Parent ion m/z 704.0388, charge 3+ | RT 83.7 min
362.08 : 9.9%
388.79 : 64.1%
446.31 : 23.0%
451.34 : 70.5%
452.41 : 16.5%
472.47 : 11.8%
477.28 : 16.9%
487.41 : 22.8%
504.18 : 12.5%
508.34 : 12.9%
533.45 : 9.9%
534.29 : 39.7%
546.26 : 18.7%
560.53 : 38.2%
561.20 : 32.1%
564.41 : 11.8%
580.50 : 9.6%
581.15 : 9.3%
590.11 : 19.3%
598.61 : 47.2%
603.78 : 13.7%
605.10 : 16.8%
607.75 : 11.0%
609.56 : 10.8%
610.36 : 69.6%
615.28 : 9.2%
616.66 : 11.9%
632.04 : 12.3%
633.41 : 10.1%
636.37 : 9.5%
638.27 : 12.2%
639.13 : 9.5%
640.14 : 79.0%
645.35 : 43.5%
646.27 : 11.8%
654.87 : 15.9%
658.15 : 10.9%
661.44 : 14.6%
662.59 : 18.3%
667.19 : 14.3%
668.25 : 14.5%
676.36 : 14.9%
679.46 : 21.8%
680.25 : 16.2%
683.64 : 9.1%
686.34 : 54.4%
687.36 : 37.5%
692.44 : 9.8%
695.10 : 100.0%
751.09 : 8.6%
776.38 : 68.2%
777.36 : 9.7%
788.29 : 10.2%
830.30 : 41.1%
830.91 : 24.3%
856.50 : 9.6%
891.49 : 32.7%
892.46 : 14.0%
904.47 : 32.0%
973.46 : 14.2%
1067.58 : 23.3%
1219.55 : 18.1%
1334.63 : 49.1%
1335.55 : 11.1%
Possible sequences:
1. (+304.21)-DNEYFFVDPDLK(+304.21) (confidence 99%)
PTMs: a TMTpro tag on the N-terminus and a TMTpro tag on K12 | Theoretical neutral mass: 2109.0916 Da | Share of listed intensity explained: 43% | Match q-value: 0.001 | Source protein: Tyrosine-protein phosphatase non-receptor type 13 (PTPN13, Q12923) | Residues: 620-631 | Species: Homo sapiens | Observed mass: 2109.095 Da | Order not shown by the fragments: D1-N2, E3-F5
Fragment matches: 388.79 y4^2+, 446.31 y5^2+, 451.34 y1, 452.41 y1 isotope, 534.29 b2, 561.20 b6^2+, 564.41 y2, 610.36 b7^2+, 645.35 b3-H2O, 661.44 y3-H2O, 679.46 y3, 776.38 y4, 777.36 y4 isotope, 830.30 b11^2+, 891.49 y5, 892.46 y5 isotope, 973.46 b5, 1219.55 b7, 1334.63 b8, 1335.55 b8 isotope

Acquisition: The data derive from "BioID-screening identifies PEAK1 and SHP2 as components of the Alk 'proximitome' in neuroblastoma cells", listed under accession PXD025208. Sample origin: Homo sapiens. The study used BioID proximity labelling to identify proteins near the receptor tyrosine kinase ALK in neuroblastoma cells. Cells expressing inducible ALK-BirA* fusions were stimulated with ALKAL ligands with or without the ALK inhibitor lorlatinib. Biotinylated proteins were pulled down and quantified by TMT multiplexing. Sample details: strain: neuroblastoma cell line expressing inducible ALK-BirA*; material: cells; extract: streptavidin pull-down of biotinylated proteins. Proteins were cut into peptides with trypsin. Acquisition details: instrument Orbitrap Fusion Lumos, fragmentation CID. The fragment scans are low resolution (about ±0.5 m/z).